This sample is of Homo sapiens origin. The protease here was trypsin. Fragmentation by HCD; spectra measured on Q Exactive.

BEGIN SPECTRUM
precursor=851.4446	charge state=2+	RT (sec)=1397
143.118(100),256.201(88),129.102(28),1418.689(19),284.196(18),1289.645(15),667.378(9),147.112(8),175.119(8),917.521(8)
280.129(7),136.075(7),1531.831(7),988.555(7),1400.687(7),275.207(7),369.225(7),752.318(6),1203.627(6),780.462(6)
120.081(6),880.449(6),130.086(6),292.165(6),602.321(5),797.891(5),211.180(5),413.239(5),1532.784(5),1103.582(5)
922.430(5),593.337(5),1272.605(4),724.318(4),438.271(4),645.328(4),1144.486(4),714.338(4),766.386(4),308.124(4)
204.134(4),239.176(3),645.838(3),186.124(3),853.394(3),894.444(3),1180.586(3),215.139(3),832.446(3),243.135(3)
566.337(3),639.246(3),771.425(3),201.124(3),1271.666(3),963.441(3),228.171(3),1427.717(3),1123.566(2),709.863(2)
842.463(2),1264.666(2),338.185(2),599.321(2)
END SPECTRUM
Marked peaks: 143.118 -> a1+ | 256.201 -> a2+ | 129.102 -> y1-H2O+ | 1418.689 -> y12+ | 284.196 -> b2+ | 1289.645 -> y11+ | 667.378 -> y5+ | 147.112 -> y1+ | 917.521 -> y7+ | 136.075 -> imm Y | 988.555 -> y8+ | 1400.687 -> y12-H2O+ | 275.207 -> y2+ | 780.462 -> y6+ | 130.086 -> y1-NH3+ | 292.165 -> internal YK | 413.239 -> b3+ | 1103.582 -> y9+ | 922.430 -> b8+ | 1272.605 -> y11-NH3+ | 438.271 -> y3+ | 645.328 -> y11++ | 714.338 -> b6+ | 766.386 -> y13++ | 215.139 -> internal LT | 243.135 -> internal LE
Possible sequences: {"[+57.0215]-LLEGEDAHLTQYKK": "probable"}
Modified residues: carbamidomethylation on the N-terminus
Chemical formula: C75H120N20O25
Monoisotopic mass: 1700.8733 Da
Precursor error: +0.8 ppm
Bonds covered: 11 of 13
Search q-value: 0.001
Protein match: Keratin, type I cytoskeletal 17 (KRT17, Q04695)
Residues: 387-400
Organism: Homo sapiens